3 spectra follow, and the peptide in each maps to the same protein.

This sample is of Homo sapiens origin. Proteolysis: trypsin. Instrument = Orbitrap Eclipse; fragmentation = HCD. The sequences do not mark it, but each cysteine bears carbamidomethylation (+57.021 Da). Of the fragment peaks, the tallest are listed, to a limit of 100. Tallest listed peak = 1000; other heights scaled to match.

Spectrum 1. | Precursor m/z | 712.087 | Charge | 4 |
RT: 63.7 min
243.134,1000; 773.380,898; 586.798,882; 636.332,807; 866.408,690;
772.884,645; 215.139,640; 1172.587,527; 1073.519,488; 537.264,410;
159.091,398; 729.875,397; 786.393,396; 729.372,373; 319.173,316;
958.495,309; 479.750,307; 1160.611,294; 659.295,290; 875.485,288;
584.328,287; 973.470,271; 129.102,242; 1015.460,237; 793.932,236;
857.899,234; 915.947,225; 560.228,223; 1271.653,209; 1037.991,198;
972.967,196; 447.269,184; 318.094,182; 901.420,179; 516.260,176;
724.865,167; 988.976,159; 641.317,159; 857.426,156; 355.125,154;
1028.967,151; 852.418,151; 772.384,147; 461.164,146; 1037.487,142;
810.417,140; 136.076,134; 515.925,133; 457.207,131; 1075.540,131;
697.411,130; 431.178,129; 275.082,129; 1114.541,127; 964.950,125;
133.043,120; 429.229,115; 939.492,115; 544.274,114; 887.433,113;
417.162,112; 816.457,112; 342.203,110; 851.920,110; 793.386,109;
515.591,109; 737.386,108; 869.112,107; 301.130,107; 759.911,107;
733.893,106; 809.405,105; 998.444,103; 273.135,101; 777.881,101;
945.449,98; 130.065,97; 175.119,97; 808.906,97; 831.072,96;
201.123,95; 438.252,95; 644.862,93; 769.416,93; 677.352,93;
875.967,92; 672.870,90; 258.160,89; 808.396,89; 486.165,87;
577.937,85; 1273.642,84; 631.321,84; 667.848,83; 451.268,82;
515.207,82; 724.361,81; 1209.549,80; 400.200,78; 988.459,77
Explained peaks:
243.134 → b2
586.798 → y10++
636.332 → y11++
866.408 → y14++
215.139 → a2
1172.587 → y10
1073.519 → y9
537.264 → y9++
159.091 → imm. W
729.875 → y12++ iso1
786.393 → y13++
729.372 → y12++
319.173 → y3
958.495 → y8
479.750 → y8++
659.295 → b6
584.328 → y5
973.470 → y16++ iso1
1015.460 → b9
857.899 → y14-NH3++
915.947 → y15++
560.228 → internal-VCNW
1271.653 → y11
1037.991 → y17++ iso1
972.967 → y16++
447.269 → y4
318.094 → internal-SDD
901.420 → b8
1028.967 → y17-NH3++
772.384 → b7
461.164 → internal-CNW
1037.487 → y17++
697.411 → y6
431.178 → internal-EVSD
275.082 → internal-CN
1114.541 → b10
133.043 → imm. C(cam)
417.162 → internal-VSDD
342.203 → b3
301.130 → internal-NW
998.444 → b9-NH3
273.135 → internal-NW-CO
777.881 → y13-NH3++
175.119 → y1
577.937 → y14+++
400.200 → internal-NWV
Peptide matches: {"LEVSDDLENVCNWVVDTCLHKGSR": "almost certain, 99%"}

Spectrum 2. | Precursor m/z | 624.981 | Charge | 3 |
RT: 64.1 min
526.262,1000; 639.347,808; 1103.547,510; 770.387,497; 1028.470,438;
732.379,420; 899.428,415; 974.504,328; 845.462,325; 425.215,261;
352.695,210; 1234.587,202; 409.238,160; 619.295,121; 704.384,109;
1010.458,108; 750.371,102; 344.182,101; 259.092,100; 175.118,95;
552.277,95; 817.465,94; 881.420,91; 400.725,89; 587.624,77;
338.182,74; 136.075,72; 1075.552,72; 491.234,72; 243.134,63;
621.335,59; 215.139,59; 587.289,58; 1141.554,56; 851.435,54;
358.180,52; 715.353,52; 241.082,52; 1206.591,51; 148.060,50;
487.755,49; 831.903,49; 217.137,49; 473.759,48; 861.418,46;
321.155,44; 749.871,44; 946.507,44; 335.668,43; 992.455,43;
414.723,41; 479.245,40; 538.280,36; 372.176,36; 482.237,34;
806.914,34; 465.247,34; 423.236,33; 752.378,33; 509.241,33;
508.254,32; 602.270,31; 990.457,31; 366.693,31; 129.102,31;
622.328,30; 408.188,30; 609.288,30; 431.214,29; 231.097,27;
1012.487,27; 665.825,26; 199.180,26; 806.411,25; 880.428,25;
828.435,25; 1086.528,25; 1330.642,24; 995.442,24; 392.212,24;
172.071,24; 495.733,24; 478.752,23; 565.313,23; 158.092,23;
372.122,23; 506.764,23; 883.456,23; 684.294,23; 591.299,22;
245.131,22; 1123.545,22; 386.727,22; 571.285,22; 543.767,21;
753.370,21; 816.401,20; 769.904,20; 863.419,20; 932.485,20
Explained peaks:
526.262 → y4
639.347 → y5
1103.547 → b9
770.387 → y6
1028.470 → y8
732.379 → b6
899.428 → y7
974.504 → b8
845.462 → b7
425.215 → y3
1234.587 → b10
619.295 → b5
704.384 → a6
1010.458 → y8-H2O
259.092 → internal-EE
175.118 → y1
552.277 → b9++
817.465 → a7
881.420 → y7-H2O
338.182 → y2
136.075 → imm. Y
1075.552 → a9
491.234 → b4
243.134 → internal-LE
621.335 → y5-H2O
215.139 → internal-LT
1141.554 → y9
851.435 → y13++
358.180 → b6-NH3++
715.353 → b6-NH3
241.082 → internal-EE-H2O
1206.591 → a10
487.755 → b8++
217.137 → internal-ML-CO
321.155 → y2-NH3
946.507 → a8
414.723 → b7-NH3++
479.245 → b8-NH3++
372.176 → internal-LEE
423.236 → b7++
752.378 → y6-H2O
509.241 → y4-NH3
508.254 → y4-H2O
602.270 → b5-NH3
366.693 → b6++
408.188 → y3-NH3
609.288 → b10-NH3++
231.097 → internal-EE-CO
665.825 → b11-NH3++
828.435 → b7-NH3
1086.528 → b9-NH3
1330.642 → b11-NH3
172.071 → b2
478.752 → b8-H2O++
158.092 → y1-NH3
591.299 → a5
245.131 → internal-ML
1123.545 → y9-H2O
571.285 → y9++
543.767 → b9-NH3++
769.904 → y12++
Peptide matches: {"GNYRQLLEEMLTSYR": "almost certain, 99%"}

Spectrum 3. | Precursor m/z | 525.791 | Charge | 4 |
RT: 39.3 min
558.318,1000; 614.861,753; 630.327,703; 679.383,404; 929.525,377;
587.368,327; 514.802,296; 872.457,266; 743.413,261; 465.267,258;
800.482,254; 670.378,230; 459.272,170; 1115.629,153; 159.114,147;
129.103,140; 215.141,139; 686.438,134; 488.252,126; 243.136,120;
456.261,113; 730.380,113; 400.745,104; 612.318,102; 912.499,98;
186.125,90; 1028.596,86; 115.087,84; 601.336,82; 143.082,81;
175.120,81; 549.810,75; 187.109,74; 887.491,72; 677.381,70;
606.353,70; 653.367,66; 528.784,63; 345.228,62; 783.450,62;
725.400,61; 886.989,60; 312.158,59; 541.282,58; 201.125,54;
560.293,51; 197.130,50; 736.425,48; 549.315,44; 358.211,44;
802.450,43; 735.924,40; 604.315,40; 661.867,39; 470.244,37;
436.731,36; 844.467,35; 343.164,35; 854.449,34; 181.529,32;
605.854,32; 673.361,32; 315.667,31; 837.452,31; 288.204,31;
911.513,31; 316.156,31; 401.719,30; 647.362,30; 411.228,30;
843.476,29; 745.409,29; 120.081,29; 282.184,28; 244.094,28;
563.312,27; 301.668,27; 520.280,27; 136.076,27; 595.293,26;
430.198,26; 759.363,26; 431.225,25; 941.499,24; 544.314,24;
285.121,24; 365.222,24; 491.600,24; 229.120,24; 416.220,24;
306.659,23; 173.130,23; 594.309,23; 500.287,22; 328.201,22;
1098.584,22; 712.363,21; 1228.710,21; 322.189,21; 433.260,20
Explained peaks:
558.318 → y10++
614.861 → y11++
630.327 → b8
679.383 → y12++
929.525 → y8
587.368 → y5
514.802 → y9++
872.457 → b10
743.413 → b9
465.267 → y8++
800.482 → y7
670.378 → y12-H2O++
459.272 → y4
1115.629 → y10
159.114 → internal-SV-CO
215.141 → internal-LE-CO
686.438 → y6
243.136 → internal-LE
456.261 → y8-H2O++
400.745 → y7++
612.318 → b8-H2O
912.499 → y8-NH3
186.125 → internal-GK
1028.596 → y9
115.087 → a2
143.082 → b2
175.120 → y1
549.810 → y10-NH3++
187.109 → internal-SV
887.491 → y17++ iso1
606.353 → y11-NH3++
653.367 → y19+++
345.228 → y3
783.450 → y7-NH3
725.400 → b9-H2O
886.989 → y17++
541.282 → b7-H2O
201.125 → internal-LS
736.425 → y13++ iso1
549.315 → y10-H2O++
735.924 → y13++
436.731 → b10++
844.467 → a10
343.164 → internal-VEN
854.449 → b10-H2O
605.854 → y11-H2O++
315.667 → b8++
288.204 → y2
911.513 → y8-H2O
843.476 → y16++
244.094 → internal-EN
430.198 → internal-SVEN
229.120 → internal-VE
306.659 → b8-H2O++
173.130 → internal-LS-CO
328.201 → b4
1228.710 → y11
Peptide matches: {"AAGKSGSALELSVENVKNGIR": "almost certain, 99%"}

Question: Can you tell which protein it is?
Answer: Protein phosphatase 1B (PPM1B, O75688).

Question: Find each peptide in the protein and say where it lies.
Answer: AAGKSGSALELSVENVKNGIR (87-107), LEVSDDLENVCNWVVDTCLHKGSR (262-285), GNYRQLLEEMLTSYR (405-419).

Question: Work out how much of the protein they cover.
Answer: Together they cover 60 out of 479 residues (13%).